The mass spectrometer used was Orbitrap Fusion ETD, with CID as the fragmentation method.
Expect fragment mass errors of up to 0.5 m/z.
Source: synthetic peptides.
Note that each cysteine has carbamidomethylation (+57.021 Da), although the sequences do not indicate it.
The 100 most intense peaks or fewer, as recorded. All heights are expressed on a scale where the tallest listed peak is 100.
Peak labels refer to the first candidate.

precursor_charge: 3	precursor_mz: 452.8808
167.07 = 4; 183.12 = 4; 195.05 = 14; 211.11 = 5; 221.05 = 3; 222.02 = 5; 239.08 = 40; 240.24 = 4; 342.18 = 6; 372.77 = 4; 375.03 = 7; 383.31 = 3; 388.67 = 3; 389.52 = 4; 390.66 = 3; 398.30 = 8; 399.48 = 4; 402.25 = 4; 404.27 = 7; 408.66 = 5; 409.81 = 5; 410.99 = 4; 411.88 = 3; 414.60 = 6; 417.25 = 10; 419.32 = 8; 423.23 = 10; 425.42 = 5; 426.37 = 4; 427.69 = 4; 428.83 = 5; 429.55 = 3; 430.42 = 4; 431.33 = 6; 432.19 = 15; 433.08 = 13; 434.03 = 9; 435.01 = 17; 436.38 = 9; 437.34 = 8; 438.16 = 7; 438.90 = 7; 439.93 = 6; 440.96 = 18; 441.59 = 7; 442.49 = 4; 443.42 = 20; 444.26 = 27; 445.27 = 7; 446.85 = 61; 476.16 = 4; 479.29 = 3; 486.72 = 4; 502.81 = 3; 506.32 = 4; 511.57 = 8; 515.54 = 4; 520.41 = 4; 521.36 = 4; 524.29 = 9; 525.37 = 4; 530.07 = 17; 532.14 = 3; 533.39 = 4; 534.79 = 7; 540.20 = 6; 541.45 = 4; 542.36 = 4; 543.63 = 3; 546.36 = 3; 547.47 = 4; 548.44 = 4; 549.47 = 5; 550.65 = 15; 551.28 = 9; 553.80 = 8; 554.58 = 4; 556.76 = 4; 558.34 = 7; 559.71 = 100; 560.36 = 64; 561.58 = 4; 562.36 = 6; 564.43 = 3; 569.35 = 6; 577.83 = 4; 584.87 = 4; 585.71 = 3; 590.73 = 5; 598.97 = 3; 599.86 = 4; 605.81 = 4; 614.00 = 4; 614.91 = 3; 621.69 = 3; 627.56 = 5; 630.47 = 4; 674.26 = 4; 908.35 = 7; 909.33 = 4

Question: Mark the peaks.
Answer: 674.26 y(7)+, 908.35 y(9)+, 559.71 y(11)++, 239.08 b(2)+, 546.36 b(5)+, 443.42 b(8)++, 423.23 b(12)+++, 550.65 y(11)-H2O++, 511.57 y(10)++ or b(9)++, 446.85 prec-H2O+++, 909.33 y(9)+ iso1

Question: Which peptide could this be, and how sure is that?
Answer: THPLPHDSHTSGA (0.99)